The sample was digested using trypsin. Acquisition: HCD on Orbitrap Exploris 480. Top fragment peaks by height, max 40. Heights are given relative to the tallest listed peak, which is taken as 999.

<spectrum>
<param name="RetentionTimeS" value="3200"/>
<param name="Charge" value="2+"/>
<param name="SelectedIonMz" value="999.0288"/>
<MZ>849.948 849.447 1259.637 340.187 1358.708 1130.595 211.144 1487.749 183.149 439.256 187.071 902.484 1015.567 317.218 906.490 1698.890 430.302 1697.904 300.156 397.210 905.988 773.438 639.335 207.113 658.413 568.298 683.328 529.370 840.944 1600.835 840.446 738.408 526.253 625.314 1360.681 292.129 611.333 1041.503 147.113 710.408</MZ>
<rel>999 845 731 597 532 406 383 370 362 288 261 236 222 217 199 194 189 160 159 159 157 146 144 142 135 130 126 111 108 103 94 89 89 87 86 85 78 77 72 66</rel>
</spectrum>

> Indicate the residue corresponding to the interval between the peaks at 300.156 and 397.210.
The difference is 97.054, which corresponds to proline (P), residue mass 97.053.

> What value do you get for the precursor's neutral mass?
(m/z − 1.00728) × 2 = 1996.043 Da.

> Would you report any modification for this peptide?
No, none to report.

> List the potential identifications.
GELPLEVEDLEDEVLGLK (90%)

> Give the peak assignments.
849.948 -> y15^2+ isotope | 849.447 -> y15^2+ | 1259.637 -> y11 | 340.187 -> internal-ELP | 1358.708 -> y12 | 1130.595 -> y10 | 211.144 -> internal-LP | 1487.749 -> y13 | 183.149 -> internal-LP-CO | 439.256 -> internal-PLEV | 187.071 -> b2 | 902.484 -> y8 | 1015.567 -> y9 | 317.218 -> y3 | 906.490 -> y16^2+ isotope | 430.302 -> y4 | 300.156 -> b3 | 397.210 -> b4 | 905.988 -> y16^2+ | 773.438 -> y7 | 639.335 -> b6 | 658.413 -> y6 | 568.298 -> internal-PLEVE | 683.328 -> internal-PLEVED | 529.370 -> y5 | 840.944 -> y15-H2O^2+ isotope | 1600.835 -> y14 | 840.446 -> y15-H2O^2+ | 738.408 -> b7 | 147.113 -> y1 | 710.408 -> a7

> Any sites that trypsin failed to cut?
None were missed.